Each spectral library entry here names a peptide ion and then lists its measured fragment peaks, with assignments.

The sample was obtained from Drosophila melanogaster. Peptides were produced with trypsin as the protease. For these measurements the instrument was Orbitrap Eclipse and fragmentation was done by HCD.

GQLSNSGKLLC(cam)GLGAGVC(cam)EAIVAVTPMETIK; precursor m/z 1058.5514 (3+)
169.061 77 b2-NH3
171.113 72 GL internal
173.128 57 LS-CO internal
186.087 270 b2
201.123 66 LS internal
218.059 41 C(cam)G internal
229.100 47 PM internal
240.134 69
254.150 43
257.161 47
258.145 45
260.197 44 y2
262.086 41 C(cam)E-CO internal
284.197 39 AIV internal
285.156 49 GAGV internal
290.081 174 C(cam)E internal
299.172 124 b3
317.128 51 GVC(cam) internal
331.144 87 LC(cam)G internal
341.182 39
353.219 58
358.144 157 PME internal
361.118 422 C(cam)EA internal
361.245 135 y3
388.166 39 C(cam)GLG internal
441.180 125
459.192 199 TPME internal
460.190 88
474.201 84 C(cam)EAI internal
490.287 90 y4
517.208 69
542.229 58
544.282 38
554.263 104
560.241 59
572.276 75 PMETI internal
573.272 60
615.292 58
629.301 53
630.294 50
644.306 54
645.266 70
655.313 60
700.391 87
718.380 999 y6
728.371 49
729.371 51
730.350 66
748.885 42 b16-NH3^2
754.381 45 b8-H2O
757.394 74 b16^2
758.352 43
772.393 82 b8
775.402 63
801.414 50 y7-H2O
813.476 42
815.371 39
819.428 736 y7
825.416 44
843.428 44
861.427 39
867.470 45 b9-H2O
868.460 45
870.488 40
885.478 166 b9
918.495 551 y8
942.484 58
943.495 60
971.525 51 y9-H2O
973.508 42
975.400 40
977.975 47 b20-H2O^2
978.479 71 b20-H2O^2 iso1
981.537 49 b10-NH3
986.982 48 b20^2
989.533 930 y9
998.562 186 b10
1005.524 45
1030.533 70
1070.588 48 y10-H2O
1088.490 41
1088.601 983 y10
1158.592 139 b11
1201.685 350 y11
1215.612 102 b12
1272.720 223 y12
1311.678 56 b13-NH3
1314.683 39
1315.675 46
1328.698 211 b13
1385.720 64 b14
1386.714 73 b14 iso1
1401.763 118 y13
1456.756 123 b15
1513.780 85 b16
1561.796 216 y14
1612.845 158 b17
1717.877 40 y16
1718.888 59 y16 iso1
1846.937 42
Match probability: 0.99